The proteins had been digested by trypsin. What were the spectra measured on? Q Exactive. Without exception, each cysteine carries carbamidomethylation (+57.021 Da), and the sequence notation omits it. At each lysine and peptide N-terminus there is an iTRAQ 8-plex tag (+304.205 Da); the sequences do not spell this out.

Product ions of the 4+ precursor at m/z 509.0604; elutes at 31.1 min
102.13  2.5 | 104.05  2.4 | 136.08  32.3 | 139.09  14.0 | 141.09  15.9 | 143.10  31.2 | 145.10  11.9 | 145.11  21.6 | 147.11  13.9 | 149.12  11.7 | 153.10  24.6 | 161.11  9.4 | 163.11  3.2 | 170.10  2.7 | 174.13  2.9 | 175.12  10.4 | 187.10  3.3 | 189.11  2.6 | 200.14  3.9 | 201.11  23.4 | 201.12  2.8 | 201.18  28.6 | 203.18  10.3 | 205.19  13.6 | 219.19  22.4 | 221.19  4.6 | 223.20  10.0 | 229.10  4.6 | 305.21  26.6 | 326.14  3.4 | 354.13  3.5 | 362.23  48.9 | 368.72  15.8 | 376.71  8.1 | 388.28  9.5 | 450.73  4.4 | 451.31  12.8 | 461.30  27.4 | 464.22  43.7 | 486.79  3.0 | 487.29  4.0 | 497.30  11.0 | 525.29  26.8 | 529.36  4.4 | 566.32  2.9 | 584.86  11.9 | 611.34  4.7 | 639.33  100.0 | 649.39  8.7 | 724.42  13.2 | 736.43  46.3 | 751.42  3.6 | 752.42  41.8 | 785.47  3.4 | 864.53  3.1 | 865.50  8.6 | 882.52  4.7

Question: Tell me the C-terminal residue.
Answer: K, lysine.

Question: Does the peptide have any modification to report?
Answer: None to report.

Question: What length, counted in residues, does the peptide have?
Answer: The peptide is 10 residues long.

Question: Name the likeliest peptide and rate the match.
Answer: GYNLLKPMGK
Est. probability: 99%

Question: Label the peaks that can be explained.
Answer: M immonium 104.05 | Y immonium 136.08 | internal PM-CO 201.11 | internal PM 229.10 | tag ion 305.21 | b1 362.23 | y4^2 368.72 | y1 451.31 | a2 497.30 | b2 525.29 | y5^2 584.86 | a3 611.34 | b3 639.33 | a4 724.42 | y4 736.43 | b4 752.42 | b5 865.50